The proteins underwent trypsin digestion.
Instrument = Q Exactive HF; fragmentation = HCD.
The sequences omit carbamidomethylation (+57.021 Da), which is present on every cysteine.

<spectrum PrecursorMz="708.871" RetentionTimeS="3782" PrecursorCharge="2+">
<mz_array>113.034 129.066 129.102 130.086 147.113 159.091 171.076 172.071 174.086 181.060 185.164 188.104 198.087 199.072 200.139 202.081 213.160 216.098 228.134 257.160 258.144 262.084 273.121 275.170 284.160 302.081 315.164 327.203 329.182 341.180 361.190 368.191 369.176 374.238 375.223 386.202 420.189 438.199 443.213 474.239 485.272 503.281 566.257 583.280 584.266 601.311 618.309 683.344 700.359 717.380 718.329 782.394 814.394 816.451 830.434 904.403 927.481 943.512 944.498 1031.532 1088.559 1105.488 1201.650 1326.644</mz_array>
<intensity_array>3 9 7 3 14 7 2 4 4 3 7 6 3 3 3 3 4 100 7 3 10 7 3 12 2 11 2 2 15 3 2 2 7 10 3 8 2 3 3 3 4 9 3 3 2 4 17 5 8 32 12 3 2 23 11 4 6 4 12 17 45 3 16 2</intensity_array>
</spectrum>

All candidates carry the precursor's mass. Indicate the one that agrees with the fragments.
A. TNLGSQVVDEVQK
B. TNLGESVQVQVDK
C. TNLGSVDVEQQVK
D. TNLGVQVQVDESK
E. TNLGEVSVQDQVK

A, namely TNLGSQVVDEVQK.

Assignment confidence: 0.99
Peak assignments: y1-H2O (129.10), y1-NH3 (130.09), y1 (147.11), a2 (188.10), b2-H2O (198.09), b2-NH3 (199.07), int NL-CO (200.14), b2 (216.10), int NL (228.13), y2-H2O (257.16), y2-NH3 (258.14), int GSQ (273.12), y2 (275.17), int SQV (315.16), int QVV (327.20), b3 (329.18), b4-H2O (368.19), b4-NH3 (369.18), y3 (374.24), b4 (386.20), int VVDE (443.21), y4-H2O (485.27), y4 (503.28), b6-H2O (583.28), b6-NH3 (584.27), y5 (618.31), b7-NH3 (683.34), b7 (700.36), y6 (717.38), b8-NH3 (782.39), y7 (816.45), y8-NH3 (927.48), y8 (944.50), y9 (1031.53), y10 (1088.56), y11 (1201.65)